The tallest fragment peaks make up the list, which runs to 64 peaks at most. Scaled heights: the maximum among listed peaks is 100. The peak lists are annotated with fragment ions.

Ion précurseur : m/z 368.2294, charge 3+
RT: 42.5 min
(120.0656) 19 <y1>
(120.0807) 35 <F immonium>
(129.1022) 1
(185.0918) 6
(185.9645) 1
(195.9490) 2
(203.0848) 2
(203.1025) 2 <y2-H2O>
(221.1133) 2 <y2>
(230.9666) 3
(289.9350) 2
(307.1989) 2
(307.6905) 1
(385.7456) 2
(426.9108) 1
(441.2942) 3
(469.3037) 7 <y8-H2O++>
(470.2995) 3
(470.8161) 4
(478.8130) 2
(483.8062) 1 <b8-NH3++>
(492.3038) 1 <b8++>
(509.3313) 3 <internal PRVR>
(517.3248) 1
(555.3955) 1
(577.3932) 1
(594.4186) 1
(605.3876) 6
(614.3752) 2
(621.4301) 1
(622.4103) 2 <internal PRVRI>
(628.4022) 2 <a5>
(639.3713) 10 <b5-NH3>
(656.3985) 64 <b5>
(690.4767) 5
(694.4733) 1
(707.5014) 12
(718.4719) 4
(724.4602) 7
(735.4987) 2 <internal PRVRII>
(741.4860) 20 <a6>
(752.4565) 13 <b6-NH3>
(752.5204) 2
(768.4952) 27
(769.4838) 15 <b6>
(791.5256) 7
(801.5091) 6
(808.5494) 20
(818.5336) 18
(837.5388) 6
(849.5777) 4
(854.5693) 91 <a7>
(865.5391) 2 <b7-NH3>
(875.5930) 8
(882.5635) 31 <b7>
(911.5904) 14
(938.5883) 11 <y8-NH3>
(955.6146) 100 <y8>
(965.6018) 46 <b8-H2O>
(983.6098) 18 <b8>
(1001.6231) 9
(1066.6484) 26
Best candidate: FPRVRIITT
Conf.: 99%
Could also be: none
Modifications: none; Formula: C51H87N15O12; Share of listed intensity explained: 69%; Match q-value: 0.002; From protein: Uridine-cytidine kinase-like 1 (UCKL1, Q9NWZ5); Residues: 498-506; Protein's organism: Homo sapiens; Residues whose order the peaks leave open: P2-R5

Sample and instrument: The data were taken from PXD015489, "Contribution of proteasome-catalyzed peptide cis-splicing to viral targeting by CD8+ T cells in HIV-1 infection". This one is from Homo sapiens. Sample details: strain: C8166; material: T cell line cells; treatment: uninfected; extract: HLA class I-bound peptides (W6/32 immunoprecipitation). Protease treatment was omitted before the peptides were measured. The mass spectrometer was Orbitrap Fusion Lumos.